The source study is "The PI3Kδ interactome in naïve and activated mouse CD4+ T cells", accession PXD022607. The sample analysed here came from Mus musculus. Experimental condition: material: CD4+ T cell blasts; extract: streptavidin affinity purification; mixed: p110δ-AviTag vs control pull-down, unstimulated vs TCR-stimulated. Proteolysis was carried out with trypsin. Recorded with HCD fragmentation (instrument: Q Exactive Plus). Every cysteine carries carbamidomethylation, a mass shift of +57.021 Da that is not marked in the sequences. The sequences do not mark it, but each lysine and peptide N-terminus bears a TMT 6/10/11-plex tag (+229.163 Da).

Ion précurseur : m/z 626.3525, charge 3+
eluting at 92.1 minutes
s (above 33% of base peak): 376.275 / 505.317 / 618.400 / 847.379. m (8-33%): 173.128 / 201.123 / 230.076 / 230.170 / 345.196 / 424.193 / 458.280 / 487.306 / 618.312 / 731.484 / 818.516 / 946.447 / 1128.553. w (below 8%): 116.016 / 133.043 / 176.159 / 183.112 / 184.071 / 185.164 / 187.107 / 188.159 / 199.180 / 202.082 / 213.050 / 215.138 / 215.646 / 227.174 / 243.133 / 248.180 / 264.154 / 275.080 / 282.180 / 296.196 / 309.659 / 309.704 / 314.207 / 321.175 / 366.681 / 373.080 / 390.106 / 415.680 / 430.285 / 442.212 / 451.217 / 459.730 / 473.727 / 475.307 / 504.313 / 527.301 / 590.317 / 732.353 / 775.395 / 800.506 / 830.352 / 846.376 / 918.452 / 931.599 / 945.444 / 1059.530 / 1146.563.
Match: DICNDVLSLLEK 99%
Modified residues: only the fixed ones
Molecular formula: C76[13C]8H143N17[15N]2O26S
Calculated mass: 1876.0381 Da
Matched intensity: 83%
Cleavages seen: 11 of 11
Precursor neutral mass: 1876.036 Da
Peak assignments:
133.043  imm C(cam)
173.128  int. LS-CO
183.112  int. LS-H2O
199.180  int. LL-CO
201.123  int. LS
202.082  int. ND-CO
215.138  int. LE-CO
227.174  int. LL
230.076  int. ND
230.170  cleaved tag
243.133  int. LE
275.080  int. CN
296.196  int. LSL-H2O
309.704  y3 2+
314.207  int. LSL
345.196  b1
376.275  y1
390.106  int. CND
430.285  a2
458.280  b2
487.306  y2-H2O
505.317  y2
590.317  a3
618.312  b3
618.400  y3
731.484  y4
732.353  b4
800.506  y5-H2O
818.516  y5
830.352  b5-NH3
847.379  b5
918.452  a6
931.599  y6
946.447  b6
1059.530  b7
1128.553  b8-H2O
1146.563  b8